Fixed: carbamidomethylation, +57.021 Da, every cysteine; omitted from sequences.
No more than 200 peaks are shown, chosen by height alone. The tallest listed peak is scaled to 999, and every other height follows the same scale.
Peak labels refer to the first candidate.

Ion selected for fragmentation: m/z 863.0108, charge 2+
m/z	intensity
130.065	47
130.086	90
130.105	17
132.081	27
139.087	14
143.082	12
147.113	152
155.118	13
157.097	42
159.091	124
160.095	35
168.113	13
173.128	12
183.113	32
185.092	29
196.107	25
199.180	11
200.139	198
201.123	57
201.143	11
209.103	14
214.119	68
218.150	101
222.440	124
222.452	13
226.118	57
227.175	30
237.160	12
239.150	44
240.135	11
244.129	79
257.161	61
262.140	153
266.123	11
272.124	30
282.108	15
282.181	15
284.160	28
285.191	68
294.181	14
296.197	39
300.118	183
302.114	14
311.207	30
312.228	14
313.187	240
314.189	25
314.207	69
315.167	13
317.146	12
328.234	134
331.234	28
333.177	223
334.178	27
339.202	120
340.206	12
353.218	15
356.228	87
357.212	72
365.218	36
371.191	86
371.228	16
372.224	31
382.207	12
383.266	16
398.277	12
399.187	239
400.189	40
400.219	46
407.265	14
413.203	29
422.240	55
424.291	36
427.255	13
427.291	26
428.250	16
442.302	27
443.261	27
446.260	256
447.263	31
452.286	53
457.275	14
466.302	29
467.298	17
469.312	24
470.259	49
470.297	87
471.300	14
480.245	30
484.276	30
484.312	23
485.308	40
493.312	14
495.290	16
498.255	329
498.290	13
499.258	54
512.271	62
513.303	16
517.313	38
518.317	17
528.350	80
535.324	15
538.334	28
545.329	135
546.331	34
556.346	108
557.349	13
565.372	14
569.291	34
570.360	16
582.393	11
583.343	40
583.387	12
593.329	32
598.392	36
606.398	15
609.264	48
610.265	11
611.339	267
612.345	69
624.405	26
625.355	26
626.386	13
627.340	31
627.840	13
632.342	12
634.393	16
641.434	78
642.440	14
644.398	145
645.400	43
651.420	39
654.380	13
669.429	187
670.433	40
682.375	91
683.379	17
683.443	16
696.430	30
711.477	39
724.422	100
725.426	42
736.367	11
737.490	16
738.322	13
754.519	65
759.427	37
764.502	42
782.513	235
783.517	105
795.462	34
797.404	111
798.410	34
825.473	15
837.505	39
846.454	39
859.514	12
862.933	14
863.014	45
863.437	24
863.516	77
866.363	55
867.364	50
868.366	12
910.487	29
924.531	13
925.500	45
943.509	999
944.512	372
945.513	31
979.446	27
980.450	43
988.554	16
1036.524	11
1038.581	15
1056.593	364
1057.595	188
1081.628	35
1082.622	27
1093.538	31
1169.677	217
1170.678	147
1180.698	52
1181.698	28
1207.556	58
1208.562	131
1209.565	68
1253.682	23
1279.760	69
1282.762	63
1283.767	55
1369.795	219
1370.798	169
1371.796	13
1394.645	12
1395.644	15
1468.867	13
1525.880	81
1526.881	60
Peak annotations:
- y1-NH3, 130.086
- y1, 147.113
- internal-GV, 157.097
- internal-SL-CO, 173.128
- b2-NH3, 183.113
- internal-PS, 185.092
- internal-LL-CO, 199.180
- b2, 200.139
- internal-SL, 201.123
- b2 M+1, 201.143
- internal-LL, 227.175
- b3-H2O, 239.150
- b3-NH3, 240.135
- y2-H2O, 244.129
- b3, 257.161
- y2, 262.140
- internal-PSD-H2O, 282.108
- internal-KGV, 285.191
- internal-SLL-H2O, 296.197
- internal-PSD, 300.118
- internal-VVI, 312.228
- internal-SLL, 314.207
- y3-H2O, 315.167
- a4, 328.234
- y3, 333.177
- y3 M+1, 334.178
- b4-NH3, 339.202
- b4-NH3 M+1, 340.206
- b4, 356.228
- internal-GVSL, 357.212
- internal-KGVS, 372.224
- internal-VVIA, 383.266
- internal-PSDV, 399.187
- internal-PSDV M+1, 400.189
- internal-LPSD, 413.203
- internal-DVVI, 427.255
- internal-SLLL, 427.291
- y4-H2O, 428.250
- b5, 443.261
- y4, 446.260
- y4 M+1, 447.263
- internal-PSDVV, 498.255
- internal-PSDVV M+1, 499.258
- a6, 528.350
- b6-H2O, 538.334
- y5, 545.329
- y5 M+1, 546.331
- b6, 556.346
- b6 M+1, 557.349
- internal-PSDVVI, 611.339
- internal-PSDVVI M+1, 612.345
- y6-H2O, 626.386
- a7, 641.434
- a7 M+1, 642.440
- y6, 644.398
- y6 M+1, 645.400
- b7-H2O, 651.420
- b7, 669.429
- b7 M+1, 670.433
- a8, 754.519
- y7, 759.427
- b8-H2O, 764.502
- b8, 782.513
- b8 M+1, 783.517
- y8, 846.454
- parent 2+, 863.014
- parent 2+ M+1, 863.516
- y9-H2O, 925.500
- y9, 943.509
- y9 M+1, 944.512
- y9 M+2, 945.513
- y10-H2O, 1038.581
- y10, 1056.593
- y10 M+1, 1057.595
- b11, 1081.628
- b11 M+1, 1082.622
- y11, 1169.677
- y11 M+1, 1170.678
- b12, 1180.698
- b12 M+1, 1181.698
- b13, 1279.760
- y12, 1282.762
- y12 M+1, 1283.767
- y13, 1369.795
- y13 M+1, 1370.798
- y13 M+2, 1371.796
- y14, 1468.867
- y15, 1525.880
- y15 M+1, 1526.881
Leading candidate: AKGVSLLLPSDVVIADK - 99%
Modifications: none | Formula: C78H137N19O24 | Theoretical neutral mass: 1724.0084 Da | Matched intensity: 69% | Bonds covered: 15 of 16 | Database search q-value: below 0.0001 | Protein match: Phosphoglycerate kinase (KK1_046179, A0A151QRT5) | Residues: 338-354 | Organism: Cajanus cajan | Measured neutral mass: 1724.007 Da | Residues the ladder does not order: A1-K2
Further peaks fit a co-eluting peptide: AAEEAHQELLDWLAK, 2+, precursor 862.44. Ions: b2 143.082, y2 218.150, b3 272.124, y3 331.234, y4 517.313, b6 609.264, y5 632.342, b8 866.363, b9 979.446, b11 1207.556

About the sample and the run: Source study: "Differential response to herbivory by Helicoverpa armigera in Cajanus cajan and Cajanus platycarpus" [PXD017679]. Sample species: Cajanus cajan. Digest: trypsin. Mass spectrometer: Q Exactive HF.